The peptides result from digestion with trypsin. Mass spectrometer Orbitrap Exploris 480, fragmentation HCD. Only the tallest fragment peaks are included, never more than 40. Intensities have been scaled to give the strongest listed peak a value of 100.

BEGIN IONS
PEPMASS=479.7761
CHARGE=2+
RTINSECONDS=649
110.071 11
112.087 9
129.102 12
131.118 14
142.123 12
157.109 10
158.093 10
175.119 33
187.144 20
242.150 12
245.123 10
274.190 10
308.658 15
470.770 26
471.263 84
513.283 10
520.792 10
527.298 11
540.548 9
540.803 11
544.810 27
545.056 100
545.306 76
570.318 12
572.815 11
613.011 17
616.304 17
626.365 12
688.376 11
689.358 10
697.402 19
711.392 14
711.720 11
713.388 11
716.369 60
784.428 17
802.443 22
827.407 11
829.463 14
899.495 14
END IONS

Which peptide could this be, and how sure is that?
RLENLASR
Confidence: very strong, 99%
Other contenders: nothing close

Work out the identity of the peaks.
| m/z | ion |
|---|---|
| 471.263 | precursor-NH3++ |
| 175.119 | y1 |
| 470.770 | precursor-H2O++ |
| 802.443 | y7 |
| 697.402 | b6 |
| 784.428 | b7 |
| 626.365 | b5 |
| 245.123 | y2-NH3 |
| 158.093 | y1-NH3 |
| 689.358 | y6 |
| 513.283 | b4 |
| 157.109 | y1-H2O |
| 112.087 | imm(R-NH3) |

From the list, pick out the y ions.
y1, y6 and y7.